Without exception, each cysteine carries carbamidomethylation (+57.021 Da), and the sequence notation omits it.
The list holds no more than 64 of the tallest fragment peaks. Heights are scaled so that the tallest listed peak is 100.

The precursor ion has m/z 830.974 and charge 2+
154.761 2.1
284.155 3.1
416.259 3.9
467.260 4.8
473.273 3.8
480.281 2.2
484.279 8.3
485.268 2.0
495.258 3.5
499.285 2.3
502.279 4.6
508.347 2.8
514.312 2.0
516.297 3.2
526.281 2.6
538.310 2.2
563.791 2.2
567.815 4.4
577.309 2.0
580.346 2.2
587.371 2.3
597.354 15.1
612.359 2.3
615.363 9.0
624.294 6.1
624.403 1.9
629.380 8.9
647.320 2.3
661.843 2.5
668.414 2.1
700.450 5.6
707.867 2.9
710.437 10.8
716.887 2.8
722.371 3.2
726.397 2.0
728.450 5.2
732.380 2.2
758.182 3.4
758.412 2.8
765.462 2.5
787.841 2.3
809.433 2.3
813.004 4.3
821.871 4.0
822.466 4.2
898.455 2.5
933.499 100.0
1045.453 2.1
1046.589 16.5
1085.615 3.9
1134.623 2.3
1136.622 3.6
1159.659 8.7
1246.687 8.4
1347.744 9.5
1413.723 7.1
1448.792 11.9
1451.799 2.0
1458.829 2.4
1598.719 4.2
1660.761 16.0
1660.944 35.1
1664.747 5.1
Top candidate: IVTTSILPIVEQYGK, probability 0.99
Formula: C77H129N17O23
Calculated mass: 1659.9447 Da
Intensity explained: 64%
Bonds covered: 8 of 14
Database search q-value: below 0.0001
Source protein: DASH complex subunit ASK1 (PDIGIT_LOCUS305, A0A9W4XD17)
Protein's organism: Periconia digitata
Observed mass: 1659.933 Da
Order not shown by the fragments: I1-V2, P8-V10, Q12-K15
Fragment annotation: 495.258 is y4, 624.294 is y5 +E, 933.499 is y8 +PIV, 467.260 is y8++, 1046.589 is y9 +L, 1159.659 is y10 +I, 580.346 is y10++, 1246.687 is y11 +S, 1347.744 is y12 +T, 1448.792 is y13 +T, 502.279 is b5, 615.363 is b6 +I, 728.450 is b7 +L, 484.279 is b5-H2O, 597.354 is b6-H2O, 710.437 is b7-H2O, 587.371 is a6, 822.466 is prec-NH3++, 1660.944 is prec

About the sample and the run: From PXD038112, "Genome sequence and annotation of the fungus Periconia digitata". Organism: Periconia digitata. The sample: strain: Y3 (CNCM I-4278); material: mycelium. Enzyme used for proteolysis: trypsin. Instrument | timsTOF Pro.